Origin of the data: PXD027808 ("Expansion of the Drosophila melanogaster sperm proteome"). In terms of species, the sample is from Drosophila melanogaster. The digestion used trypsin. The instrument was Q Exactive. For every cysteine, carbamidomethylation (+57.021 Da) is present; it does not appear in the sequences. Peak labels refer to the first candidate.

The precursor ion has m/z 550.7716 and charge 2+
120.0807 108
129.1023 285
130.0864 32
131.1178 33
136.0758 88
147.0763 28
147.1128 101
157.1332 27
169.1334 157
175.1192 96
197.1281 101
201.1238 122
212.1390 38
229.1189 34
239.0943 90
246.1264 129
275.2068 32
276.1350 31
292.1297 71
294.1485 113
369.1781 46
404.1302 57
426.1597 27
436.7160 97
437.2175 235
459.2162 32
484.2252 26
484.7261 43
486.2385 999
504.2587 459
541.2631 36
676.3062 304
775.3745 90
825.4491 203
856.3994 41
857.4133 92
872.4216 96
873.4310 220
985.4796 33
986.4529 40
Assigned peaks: 175.1192 = y1; 504.2587 = y4; 676.3062 = y6; 775.3745 = y7; 872.4216 = y8; 436.7160 = y8^2+; 229.1189 = b2; 201.1238 = a2; 369.1781 = internal PVGD
Top candidate: VEPVGDPTMR
Estimated confidence: very strong
Modifications: none
Molecular formula: C46H77N13O16S
Mass error: -4.1 ppm
Share of listed intensity explained: 27%
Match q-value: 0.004
Neutral mass: 1099.529 Da
Stretches of unproven order: V1-E2, G5-D6, P7-M9